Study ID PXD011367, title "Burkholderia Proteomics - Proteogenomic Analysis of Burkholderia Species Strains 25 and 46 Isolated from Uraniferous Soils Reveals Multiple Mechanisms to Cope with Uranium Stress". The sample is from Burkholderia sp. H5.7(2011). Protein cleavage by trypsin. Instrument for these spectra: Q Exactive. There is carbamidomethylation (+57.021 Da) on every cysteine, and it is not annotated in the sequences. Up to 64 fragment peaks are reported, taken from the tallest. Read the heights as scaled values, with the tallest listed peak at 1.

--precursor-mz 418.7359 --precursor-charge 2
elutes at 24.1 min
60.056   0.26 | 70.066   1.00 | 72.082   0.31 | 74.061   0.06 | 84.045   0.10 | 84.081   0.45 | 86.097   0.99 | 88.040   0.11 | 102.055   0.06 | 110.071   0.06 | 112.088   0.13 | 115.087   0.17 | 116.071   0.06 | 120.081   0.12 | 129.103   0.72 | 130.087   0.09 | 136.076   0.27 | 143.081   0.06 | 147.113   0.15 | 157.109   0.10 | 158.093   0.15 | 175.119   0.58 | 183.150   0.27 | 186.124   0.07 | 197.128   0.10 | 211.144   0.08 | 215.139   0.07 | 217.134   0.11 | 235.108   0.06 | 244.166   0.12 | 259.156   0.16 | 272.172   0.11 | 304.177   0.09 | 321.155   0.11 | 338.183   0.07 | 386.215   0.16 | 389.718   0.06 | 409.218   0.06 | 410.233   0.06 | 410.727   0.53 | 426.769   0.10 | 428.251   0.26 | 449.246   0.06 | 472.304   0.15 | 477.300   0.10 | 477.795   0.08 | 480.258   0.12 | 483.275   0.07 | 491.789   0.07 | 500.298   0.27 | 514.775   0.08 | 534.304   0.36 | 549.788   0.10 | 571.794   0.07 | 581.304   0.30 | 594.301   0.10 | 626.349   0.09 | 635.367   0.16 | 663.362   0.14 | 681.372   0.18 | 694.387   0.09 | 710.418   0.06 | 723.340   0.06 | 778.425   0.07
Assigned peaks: 175.12 y1, 338.18 y2, 409.22 y3, 480.26 y4, 581.30 y5, 694.39 y6, 143.08 b2, 428.25 b5, 157.11 y1-H2O, 158.09 y1-NH3, 321.16 y2-NH3, 410.23 b5-H2O, 115.09 a2, 74.06 Imm-T, 86.10 Imm-L/I, 112.09 Imm-R-NH3, 136.08 Imm-Y
Candidates, best first:
* AAITAAYR, probability 99%
Monoisotopic mass: 835.4552 Da
Error: +2.4 ppm
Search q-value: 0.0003
Residues whose order the peaks leave open: none